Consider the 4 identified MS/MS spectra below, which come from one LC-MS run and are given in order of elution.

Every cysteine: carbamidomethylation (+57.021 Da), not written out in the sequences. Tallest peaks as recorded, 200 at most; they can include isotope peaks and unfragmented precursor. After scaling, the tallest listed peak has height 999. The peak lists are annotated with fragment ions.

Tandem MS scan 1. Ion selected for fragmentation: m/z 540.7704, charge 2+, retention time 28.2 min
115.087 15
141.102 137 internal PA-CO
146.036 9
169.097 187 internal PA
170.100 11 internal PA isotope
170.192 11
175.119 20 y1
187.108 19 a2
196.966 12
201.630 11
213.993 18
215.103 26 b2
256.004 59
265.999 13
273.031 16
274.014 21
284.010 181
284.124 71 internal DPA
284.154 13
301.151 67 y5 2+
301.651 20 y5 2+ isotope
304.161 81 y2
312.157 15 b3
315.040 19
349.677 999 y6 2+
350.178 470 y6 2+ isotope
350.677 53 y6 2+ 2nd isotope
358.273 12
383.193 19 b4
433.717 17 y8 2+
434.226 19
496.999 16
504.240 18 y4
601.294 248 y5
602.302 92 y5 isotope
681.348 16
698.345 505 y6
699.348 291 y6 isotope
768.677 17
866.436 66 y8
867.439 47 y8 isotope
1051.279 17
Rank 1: VDPAPPAEER (high, 99%)
PTMs: none
Intensity explained: 88%
Cleavages seen: 7 of 9
From protein: Deoxyhypusine hydroxylase (DOHH, Q9BU89)
Residues: 147-156
Protein's organism: Homo sapiens

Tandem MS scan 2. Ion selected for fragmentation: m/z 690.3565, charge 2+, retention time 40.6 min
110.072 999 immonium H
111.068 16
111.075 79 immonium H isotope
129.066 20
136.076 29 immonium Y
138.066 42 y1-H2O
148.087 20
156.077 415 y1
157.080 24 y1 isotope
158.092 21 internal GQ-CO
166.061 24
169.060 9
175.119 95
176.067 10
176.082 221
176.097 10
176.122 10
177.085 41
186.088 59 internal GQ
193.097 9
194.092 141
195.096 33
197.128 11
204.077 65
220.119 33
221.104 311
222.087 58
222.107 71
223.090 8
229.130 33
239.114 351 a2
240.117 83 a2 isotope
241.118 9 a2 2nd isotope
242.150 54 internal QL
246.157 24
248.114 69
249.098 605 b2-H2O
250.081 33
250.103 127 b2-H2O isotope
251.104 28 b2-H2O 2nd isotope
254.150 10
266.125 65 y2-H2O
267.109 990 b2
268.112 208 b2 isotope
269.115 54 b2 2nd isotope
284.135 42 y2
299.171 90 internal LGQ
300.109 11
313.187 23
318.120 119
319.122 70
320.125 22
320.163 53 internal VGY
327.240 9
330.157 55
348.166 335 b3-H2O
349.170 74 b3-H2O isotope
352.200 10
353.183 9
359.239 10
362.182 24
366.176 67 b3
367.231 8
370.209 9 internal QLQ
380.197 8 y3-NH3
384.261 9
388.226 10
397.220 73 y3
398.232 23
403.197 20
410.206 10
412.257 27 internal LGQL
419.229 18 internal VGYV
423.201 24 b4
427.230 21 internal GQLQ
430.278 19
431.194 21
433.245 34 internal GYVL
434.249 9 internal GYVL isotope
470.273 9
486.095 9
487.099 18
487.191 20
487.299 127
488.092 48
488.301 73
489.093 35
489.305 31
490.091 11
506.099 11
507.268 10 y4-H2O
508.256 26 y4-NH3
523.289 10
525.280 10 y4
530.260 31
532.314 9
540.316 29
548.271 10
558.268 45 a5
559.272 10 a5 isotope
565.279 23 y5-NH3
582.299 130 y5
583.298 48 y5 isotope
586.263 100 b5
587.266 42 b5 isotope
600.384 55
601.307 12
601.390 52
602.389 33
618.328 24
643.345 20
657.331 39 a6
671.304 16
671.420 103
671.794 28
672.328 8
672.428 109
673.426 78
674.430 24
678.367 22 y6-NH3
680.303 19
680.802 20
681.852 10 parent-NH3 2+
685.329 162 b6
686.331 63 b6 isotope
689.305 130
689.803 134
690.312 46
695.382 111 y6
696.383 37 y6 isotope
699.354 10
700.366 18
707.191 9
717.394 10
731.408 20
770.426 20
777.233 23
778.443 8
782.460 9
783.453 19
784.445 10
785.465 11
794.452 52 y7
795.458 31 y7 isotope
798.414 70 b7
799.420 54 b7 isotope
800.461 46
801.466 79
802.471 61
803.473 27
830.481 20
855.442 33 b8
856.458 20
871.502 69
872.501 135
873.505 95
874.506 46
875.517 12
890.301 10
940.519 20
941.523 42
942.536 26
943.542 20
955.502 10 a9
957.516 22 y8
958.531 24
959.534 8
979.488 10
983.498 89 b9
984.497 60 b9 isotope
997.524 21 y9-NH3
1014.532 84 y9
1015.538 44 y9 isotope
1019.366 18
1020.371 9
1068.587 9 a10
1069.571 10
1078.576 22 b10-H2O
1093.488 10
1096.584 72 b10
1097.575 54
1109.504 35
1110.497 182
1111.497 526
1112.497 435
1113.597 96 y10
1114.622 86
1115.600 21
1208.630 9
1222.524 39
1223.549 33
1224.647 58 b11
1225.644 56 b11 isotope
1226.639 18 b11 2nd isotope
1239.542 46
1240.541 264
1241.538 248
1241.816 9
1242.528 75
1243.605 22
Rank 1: HEVGYVLGQLQH (high, 99%)
PTMs: none
Intensity explained: 52%
Cleavages seen: 10 of 11
From protein: Deoxyhypusine hydroxylase (DOHH, Q9BU89)
Residues: 207-218
Protein's organism: Homo sapiens

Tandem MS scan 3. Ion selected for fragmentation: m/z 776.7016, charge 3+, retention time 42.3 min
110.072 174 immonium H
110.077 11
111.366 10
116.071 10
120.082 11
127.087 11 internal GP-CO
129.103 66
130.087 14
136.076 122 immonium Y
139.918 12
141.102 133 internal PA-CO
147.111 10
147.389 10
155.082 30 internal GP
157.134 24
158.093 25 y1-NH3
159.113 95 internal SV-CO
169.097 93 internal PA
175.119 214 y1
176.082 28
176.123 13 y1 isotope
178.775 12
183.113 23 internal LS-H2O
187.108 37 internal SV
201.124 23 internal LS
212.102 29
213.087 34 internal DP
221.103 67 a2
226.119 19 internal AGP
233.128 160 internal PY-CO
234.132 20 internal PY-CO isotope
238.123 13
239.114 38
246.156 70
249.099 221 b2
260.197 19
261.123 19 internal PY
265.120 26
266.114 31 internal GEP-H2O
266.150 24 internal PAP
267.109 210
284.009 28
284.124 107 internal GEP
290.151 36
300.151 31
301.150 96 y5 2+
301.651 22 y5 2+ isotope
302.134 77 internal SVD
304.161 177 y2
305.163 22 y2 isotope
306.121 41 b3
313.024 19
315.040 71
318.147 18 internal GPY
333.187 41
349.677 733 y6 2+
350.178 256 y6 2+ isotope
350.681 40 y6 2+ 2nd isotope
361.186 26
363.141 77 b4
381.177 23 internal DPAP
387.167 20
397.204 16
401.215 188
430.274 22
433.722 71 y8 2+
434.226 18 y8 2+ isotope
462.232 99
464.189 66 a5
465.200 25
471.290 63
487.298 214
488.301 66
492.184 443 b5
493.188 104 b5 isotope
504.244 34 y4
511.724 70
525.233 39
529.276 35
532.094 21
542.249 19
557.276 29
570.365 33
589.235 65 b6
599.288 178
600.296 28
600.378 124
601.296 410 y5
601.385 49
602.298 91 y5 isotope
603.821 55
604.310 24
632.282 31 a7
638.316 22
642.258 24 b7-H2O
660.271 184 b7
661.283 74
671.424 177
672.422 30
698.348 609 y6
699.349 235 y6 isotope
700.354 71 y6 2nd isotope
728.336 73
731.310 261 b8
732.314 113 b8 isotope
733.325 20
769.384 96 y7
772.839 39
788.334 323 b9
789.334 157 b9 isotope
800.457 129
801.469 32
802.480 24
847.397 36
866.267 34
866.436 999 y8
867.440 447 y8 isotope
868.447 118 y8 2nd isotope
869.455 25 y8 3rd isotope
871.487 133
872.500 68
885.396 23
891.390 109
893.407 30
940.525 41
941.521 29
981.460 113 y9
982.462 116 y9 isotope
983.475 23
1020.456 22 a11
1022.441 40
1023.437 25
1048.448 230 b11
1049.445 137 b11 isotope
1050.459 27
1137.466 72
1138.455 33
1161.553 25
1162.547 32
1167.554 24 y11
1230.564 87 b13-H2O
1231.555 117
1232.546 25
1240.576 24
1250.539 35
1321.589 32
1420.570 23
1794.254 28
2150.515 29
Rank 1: [Gln->pyro-Glu]-QHGGEPAAGPYLSVDPAPPAEER (high, 99%)
PTMs: cyclisation to pyroglutamate on the N-terminus
Intensity explained: 69%
Cleavages seen: 18 of 22
From protein: Deoxyhypusine hydroxylase (DOHH, Q9BU89)
Residues: 134-156
Protein's organism: Homo sapiens

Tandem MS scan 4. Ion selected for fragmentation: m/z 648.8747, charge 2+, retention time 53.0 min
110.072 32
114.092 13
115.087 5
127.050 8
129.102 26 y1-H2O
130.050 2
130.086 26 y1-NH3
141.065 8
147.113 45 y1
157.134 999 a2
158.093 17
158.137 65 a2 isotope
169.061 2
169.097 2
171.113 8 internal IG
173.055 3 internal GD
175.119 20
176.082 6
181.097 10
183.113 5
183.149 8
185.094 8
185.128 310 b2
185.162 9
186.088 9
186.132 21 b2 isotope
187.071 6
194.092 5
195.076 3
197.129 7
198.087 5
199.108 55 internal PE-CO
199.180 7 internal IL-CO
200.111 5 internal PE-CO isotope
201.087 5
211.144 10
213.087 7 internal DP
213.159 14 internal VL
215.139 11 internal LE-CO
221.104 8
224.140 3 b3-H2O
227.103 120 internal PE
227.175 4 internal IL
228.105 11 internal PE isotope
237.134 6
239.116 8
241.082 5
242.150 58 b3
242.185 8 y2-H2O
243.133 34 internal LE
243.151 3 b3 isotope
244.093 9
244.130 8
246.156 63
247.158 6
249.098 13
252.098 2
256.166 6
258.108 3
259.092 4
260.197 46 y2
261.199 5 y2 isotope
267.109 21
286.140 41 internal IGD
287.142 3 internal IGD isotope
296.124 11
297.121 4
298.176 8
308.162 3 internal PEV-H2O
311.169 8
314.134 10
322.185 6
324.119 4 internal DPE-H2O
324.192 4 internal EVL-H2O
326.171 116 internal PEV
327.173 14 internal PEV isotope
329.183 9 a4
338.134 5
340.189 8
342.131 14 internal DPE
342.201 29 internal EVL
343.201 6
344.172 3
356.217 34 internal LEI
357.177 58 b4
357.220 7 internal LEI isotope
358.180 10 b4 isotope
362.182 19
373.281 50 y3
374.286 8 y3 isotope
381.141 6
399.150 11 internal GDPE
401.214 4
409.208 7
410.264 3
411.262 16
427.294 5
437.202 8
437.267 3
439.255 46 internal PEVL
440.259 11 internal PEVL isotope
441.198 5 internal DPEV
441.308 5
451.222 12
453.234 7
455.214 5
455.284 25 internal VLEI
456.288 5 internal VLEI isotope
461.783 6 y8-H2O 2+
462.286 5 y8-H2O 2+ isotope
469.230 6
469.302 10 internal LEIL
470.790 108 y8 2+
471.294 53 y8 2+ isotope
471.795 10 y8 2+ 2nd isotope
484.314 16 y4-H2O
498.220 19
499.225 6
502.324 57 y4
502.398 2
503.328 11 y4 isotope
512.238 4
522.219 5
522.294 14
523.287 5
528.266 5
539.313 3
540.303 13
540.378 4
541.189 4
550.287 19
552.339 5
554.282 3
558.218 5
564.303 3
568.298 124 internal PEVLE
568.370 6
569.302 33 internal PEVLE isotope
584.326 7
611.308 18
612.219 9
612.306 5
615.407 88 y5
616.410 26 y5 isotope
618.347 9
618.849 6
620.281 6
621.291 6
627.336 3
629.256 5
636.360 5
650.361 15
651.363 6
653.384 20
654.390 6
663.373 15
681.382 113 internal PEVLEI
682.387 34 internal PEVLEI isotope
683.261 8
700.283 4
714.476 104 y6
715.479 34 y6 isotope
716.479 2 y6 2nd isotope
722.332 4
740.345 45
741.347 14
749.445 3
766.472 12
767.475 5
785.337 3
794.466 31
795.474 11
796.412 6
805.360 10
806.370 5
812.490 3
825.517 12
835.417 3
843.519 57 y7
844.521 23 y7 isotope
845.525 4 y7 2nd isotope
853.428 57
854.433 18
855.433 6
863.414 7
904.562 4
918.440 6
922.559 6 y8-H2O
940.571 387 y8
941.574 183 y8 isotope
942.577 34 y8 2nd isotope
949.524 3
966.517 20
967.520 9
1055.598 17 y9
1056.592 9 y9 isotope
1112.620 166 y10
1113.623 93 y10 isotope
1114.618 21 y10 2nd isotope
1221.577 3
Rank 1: AIGDPEVLEILK (high, 99%)
PTMs: none
Intensity explained: 79%
Cleavages seen: 10 of 11
From protein: Deoxyhypusine hydroxylase (DOHH, Q9BU89)
Residues: 97-108
Protein's organism: Homo sapiens

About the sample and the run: Species sampled: Homo sapiens. The peptide ions were fragmented by HCD.